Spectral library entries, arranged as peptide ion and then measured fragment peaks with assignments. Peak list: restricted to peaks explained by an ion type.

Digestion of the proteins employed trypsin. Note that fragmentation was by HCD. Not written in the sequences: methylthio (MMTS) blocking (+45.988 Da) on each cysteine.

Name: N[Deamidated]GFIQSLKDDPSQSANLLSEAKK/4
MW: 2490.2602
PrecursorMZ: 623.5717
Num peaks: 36
120.080 100 immonium F
129.102 49 y1-H2O
145.060 10 a2
147.113 9 y1
173.055 12 b2
198.085 6 int. QS-H2O
200.138 7 int. AK
216.096 5 int. QS
242.149 13 int. IQ
275.206 6 y2
292.127 5 a3
313.149 5 int. PSQ
320.123 32 b3
346.244 8 y3
433.206 5 b4
451.766 5 y8 2+
475.282 7 y4
544.306 6 y5-H2O
561.266 5 b5
562.317 42 y5
585.261 5 int. PSQSAN
586.320 6 y11-NH3 2+
638.337 6 y12 2+
675.411 34 y6
686.872 20 y13 2+
687.026 13 y19 3+
724.721 14 y20 3+
788.489 13 y7
865.939 11 y16 2+
902.528 33 y8
966.005 16 y18 2+
973.569 13 y9
1030.031 7 y19 2+
1060.592 28 y10
1119.522 6 b10
1372.731 5 y13
Confidence: very high, 98%

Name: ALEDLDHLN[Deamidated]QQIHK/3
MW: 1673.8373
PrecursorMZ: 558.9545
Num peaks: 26
129.102 29 y1-H2O
130.086 9 y1-NH3
147.112 18 y1
157.133 100 a2
185.128 28 b2
215.138 9 int. LE-CO
243.132 3 int. LE
245.076 6 int. ED
266.161 8 y2-H2O
284.171 25 y2
358.161 8 int. LED
397.254 6 y3
471.244 3 int. LEDL
509.774 14 y8 2+
567.289 9 y9 2+
623.829 8 y10 2+
653.368 8 y5
672.341 3 y11-H2O 2+
681.342 21 y11 2+
736.857 28 y12-H2O 2+
745.864 60 y12 2+
768.397 12 y6
802.404 9 y13 2+
881.483 11 y7
1018.539 6 y8
1133.568 4 y9
Confidence: high, 90%